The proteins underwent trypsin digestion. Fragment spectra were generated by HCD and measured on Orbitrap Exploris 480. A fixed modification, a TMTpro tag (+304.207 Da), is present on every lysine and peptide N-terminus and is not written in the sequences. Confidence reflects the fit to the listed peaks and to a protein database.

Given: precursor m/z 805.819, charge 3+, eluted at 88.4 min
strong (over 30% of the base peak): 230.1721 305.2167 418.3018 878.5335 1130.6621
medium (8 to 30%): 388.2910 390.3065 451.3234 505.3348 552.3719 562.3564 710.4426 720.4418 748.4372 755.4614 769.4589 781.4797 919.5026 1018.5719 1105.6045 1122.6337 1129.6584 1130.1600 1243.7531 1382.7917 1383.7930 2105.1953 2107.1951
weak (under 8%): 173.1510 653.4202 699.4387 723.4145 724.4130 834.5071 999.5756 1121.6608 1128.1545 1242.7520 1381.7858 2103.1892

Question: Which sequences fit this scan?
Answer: LSGWGNVSKPAGTTK
P(correct): 0.99

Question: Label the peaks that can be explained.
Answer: y1 at 451.3234, y2 at 552.3719, y3 at 653.4202, y4 at 710.4426, y5 at 781.4797, y6 at 878.5335, y8 2+ at 699.4387, y11 2+ at 834.5071, y14 2+ at 999.5756, b1 at 418.3018, b2 at 505.3348, b3 at 562.3564, b4 at 748.4372, b6 at 919.5026, b7 at 1018.5719, b8 at 1105.6045, b9 2+ at 769.4589, a1 at 390.3065, a4 at 720.4418, whole tag at 305.2167

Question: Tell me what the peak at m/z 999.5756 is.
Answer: m/z 999.5756 is assigned as y14 2+, that is, the last 14 residues (SGWGNVSKPAGTTK), charge 2+.

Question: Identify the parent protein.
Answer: GRB10-interacting GYF protein 2 (Gigyf2, Q6Y7W8), residues 988 to 1002.